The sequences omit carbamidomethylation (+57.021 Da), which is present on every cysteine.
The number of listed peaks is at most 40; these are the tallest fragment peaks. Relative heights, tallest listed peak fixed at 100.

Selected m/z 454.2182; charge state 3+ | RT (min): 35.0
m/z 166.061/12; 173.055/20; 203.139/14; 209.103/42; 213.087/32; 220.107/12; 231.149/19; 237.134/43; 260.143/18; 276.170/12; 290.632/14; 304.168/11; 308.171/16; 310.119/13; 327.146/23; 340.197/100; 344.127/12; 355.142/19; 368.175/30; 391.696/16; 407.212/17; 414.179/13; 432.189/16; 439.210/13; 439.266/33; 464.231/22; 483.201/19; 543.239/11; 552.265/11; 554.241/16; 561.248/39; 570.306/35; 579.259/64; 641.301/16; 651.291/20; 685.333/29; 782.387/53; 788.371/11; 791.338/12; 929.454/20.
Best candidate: DGMKFPDMVHAL (0.99)
Theoretical neutral mass: 1359.6315 Da | Precursor error: +0.9 ppm | Cleavages seen: 8 of 11 | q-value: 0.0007 | Cleavage: one end was not made by the enzyme | Residues whose order the peaks leave open: D1-G2, M3-K4, A11-L12
Fragment annotation:
y2 203.139
y3 340.197
y4 439.266
y5 570.306
y6 685.333
y7 782.387
y7 2+ 391.696
y8 929.454
b2 173.055
b4 432.189
b5 579.259
b7 791.338
b4-H2O 414.179
b5-H2O 561.248
int HA 209.103
int PD 213.087
int VH 237.134
int MK 260.143
int KF 276.170
int VHA 308.171
int PDM 344.127
int MVH 368.175
int MKF 407.212
int MVHA 439.210
int GMKF 464.231
int DMVH 483.201
int PDMVHA 651.291

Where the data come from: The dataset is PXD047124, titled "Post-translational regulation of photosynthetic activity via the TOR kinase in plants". organism=Nicotiana benthamiana. Recorded for this sample: material: leaf; treatment: AZD-8055 (TOR inhibitor); dose: 10 µM. Proteolysis was carried out with trypsin. Instrument = Q Exactive; fragmentation = HCD.